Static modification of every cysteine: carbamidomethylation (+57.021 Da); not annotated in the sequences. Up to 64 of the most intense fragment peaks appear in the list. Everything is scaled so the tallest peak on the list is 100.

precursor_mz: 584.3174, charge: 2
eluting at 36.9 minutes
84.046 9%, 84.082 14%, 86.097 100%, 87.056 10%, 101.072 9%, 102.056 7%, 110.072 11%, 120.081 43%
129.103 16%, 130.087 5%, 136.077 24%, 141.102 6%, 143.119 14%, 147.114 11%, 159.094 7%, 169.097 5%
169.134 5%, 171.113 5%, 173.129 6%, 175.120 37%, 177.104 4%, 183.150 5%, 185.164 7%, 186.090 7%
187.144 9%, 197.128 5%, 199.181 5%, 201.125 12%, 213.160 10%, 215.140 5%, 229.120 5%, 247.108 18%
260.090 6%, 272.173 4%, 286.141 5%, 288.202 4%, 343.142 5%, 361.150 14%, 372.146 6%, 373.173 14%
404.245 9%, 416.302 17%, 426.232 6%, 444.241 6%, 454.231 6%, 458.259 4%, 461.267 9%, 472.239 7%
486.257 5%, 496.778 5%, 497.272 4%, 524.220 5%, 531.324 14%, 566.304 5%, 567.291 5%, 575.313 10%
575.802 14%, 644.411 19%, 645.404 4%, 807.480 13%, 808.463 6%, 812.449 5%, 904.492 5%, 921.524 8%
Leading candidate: (+27.99)-FANYIEKVR [very likely]
Molecular formula: C54H82N14O15
Monoisotopic mass: 1166.6084 Da
Mass error: +10.1 ppm
Explained intensity: 58%
Bond coverage: 6 of 8
Protein match: Desmin (DES, P17661)
Residues: 119-127
Taxon: Homo sapiens
Precursor neutral mass: 1166.620 Da
Peak annotations:
86.097: imm. L/I
120.081: imm. F
175.120: y1+
136.077: imm. Y
644.411: y5+
247.108: b2+
361.150: b3+
84.082: imm. K-NH3
531.324: y4+
575.802: precursor-NH3++
807.480: y6+
575.313: precursor-H2O++
87.056: imm. N
461.267: y7++
84.046: imm. E-H2O
404.245: y6++
921.524: y7+
186.090: AN internal
102.056: imm. E
524.220: b4+
496.778: y8++
904.492: y7-NH3+
343.142: b3-H2O+

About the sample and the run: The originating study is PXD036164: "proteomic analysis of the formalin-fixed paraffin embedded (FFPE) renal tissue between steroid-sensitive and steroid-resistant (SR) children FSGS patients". In terms of species, the sample is from Homo sapiens. Sample details: material: kidney biopsy, formalin-fixed paraffin-embedded; clinical group: focal segmental glomerulosclerosis (children). Cleaved with trypsin. Precursors were fragmented using HCD; instrument: Q Exactive HF.